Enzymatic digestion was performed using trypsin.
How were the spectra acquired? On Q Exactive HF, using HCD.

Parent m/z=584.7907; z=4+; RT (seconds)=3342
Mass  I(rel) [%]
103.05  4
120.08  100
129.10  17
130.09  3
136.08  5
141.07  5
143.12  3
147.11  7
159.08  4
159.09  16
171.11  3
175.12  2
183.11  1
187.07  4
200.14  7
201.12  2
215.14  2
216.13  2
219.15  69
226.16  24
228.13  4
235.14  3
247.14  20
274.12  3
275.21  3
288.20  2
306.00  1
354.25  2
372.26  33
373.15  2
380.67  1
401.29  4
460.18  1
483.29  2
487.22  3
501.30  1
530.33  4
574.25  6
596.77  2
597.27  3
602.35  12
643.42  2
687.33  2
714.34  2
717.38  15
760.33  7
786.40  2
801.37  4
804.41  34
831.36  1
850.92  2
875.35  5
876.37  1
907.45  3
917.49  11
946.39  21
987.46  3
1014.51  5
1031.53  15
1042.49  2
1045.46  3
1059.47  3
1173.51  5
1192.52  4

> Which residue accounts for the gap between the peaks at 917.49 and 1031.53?
The separation is 114.04, consistent with asparagine (N) at residue mass 114.04.

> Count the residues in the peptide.
20 residues.

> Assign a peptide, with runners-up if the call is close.
FVADWSKENDINLSDTEPKK
P(correct): 0.99

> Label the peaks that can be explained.
| m/z | ion |
|---|---|
| 120.08 | imm. F |
| 129.10 | y1-18 |
| 130.09 | y1-17 |
| 143.12 | internal-VA-28 |
| 147.11 | y1 |
| 159.08 | internal-AD-28 |
| 159.09 | imm. W |
| 171.11 | internal-VA |
| 183.11 | internal-LS-18 |
| 187.07 | internal-AD |
| 200.14 | internal-IN-28 |
| 201.12 | internal-LS |
| 216.13 | internal-SK |
| 219.15 | a2 |
| 226.16 | internal-PK |
| 228.13 | internal-IN |
| 247.14 | b2 |
| 274.12 | internal-WS |
| 275.21 | y2 |
| 354.25 | y3-18 |
| 372.26 | y3 |
| 373.15 | internal-ADW |
| 460.18 | internal-ADWS |
| 483.29 | y4-18 |
| 487.22 | internal-KEND |
| 501.30 | y4 |
| 596.77 | b10(2+) |
| 597.27 | b10(2+) M+1 |
| 602.35 | y5 |
| 717.38 | y6 |
| 786.40 | y7-18 |
| 804.41 | y7 |
| 850.92 | y15-17(2+) |
| 917.49 | y8 |
| 1014.51 | y9-17 |
| 1031.53 | y9 |

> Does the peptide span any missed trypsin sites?
The peptide has 2, after K7 and K19.